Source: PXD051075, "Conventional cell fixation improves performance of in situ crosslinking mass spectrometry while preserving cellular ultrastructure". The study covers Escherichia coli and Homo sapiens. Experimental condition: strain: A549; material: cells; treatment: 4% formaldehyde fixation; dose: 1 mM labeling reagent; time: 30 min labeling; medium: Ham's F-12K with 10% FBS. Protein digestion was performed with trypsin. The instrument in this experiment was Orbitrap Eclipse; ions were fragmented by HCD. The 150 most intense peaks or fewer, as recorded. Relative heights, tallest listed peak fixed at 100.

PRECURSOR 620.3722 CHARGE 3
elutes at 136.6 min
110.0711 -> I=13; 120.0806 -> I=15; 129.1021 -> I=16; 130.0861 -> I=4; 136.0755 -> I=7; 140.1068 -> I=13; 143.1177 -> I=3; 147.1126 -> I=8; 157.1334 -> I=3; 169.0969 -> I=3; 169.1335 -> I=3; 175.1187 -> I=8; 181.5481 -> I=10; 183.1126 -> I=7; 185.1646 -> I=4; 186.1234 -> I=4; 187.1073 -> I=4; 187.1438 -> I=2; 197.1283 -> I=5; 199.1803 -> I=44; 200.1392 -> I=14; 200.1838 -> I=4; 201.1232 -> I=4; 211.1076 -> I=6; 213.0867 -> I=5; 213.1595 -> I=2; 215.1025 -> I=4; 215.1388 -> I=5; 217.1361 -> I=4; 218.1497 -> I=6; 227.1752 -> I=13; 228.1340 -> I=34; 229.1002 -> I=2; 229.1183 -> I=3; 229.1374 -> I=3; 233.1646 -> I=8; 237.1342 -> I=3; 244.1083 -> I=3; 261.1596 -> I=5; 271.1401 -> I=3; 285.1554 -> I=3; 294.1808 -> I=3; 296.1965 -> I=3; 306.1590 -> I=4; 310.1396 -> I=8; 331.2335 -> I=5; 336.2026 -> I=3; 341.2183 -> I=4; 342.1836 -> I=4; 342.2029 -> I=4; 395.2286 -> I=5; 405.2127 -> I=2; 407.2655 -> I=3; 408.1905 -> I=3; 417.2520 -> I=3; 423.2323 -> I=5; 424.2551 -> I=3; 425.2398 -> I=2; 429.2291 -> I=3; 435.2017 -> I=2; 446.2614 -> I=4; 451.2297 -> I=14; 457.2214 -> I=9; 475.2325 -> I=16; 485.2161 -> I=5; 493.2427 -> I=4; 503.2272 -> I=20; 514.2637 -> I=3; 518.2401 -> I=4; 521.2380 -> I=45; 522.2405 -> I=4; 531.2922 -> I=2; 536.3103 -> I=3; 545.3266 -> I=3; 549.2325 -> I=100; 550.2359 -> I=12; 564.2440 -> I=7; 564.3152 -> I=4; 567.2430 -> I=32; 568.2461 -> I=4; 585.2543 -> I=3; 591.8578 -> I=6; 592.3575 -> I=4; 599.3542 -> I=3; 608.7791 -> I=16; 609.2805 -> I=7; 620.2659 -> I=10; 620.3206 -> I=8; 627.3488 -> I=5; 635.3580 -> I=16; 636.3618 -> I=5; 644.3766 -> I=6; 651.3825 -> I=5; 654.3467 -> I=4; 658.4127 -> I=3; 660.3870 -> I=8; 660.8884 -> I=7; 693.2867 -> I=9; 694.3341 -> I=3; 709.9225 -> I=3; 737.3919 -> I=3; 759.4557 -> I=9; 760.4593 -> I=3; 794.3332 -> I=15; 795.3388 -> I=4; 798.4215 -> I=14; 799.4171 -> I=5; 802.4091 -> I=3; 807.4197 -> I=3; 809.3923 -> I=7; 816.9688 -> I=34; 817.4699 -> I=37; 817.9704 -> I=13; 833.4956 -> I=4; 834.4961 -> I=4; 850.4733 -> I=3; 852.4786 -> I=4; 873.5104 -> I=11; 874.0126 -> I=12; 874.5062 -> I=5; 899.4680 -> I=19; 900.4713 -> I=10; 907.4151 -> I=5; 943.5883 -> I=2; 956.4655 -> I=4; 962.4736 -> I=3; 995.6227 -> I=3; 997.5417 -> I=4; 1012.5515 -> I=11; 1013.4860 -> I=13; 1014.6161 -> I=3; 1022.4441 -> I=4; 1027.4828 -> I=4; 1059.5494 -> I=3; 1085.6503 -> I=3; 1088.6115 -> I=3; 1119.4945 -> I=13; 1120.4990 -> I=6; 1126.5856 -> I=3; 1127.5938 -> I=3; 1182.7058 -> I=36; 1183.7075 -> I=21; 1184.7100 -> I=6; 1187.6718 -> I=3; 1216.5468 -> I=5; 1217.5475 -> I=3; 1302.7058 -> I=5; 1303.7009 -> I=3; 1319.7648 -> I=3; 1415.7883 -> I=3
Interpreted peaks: 199.1803 a2, 817.4699 y15++ M+1, 1182.7058 y11, 816.9688 y15++, 1183.7075 y11 M+1, 129.1021 y1-H2O, 200.1392 y2-H2O, 451.2297 internal DVVH, 110.0711 imm H, 817.9704 y15++ M+2, 227.1752 b2, 874.0126 y16++ M+1, 873.5104 y16++, 759.4557 y7, 660.3870 y12++, 147.1126 y1, 660.8884 y12++ M+1, 591.8578 y11++, 1184.7100 y11 M+2, 218.1497 y2, 651.3825 y12-H2O++, 331.2335 y3, 201.1232 y2-NH3, 200.1838 a2 M+1, 130.0861 y1-NH3, 446.2614 y4, 592.3575 y11++ M+1, 342.2029 b3, 424.2551 internal PAAK[Propionyl], 1085.6503 y10, 429.2291 y4-NH3, 1319.7648 y12, 760.4593 y7 M+1, 545.3266 y5, 1014.6161 y9, 658.4127 y6, 709.9225 y13++, 336.2026 internal VVH, 943.5883 y8
Sequence: LLDVVHPAAK[Propionyl]TLVDIAK [0.80]
Precursor neutral mass: 1858.095 Da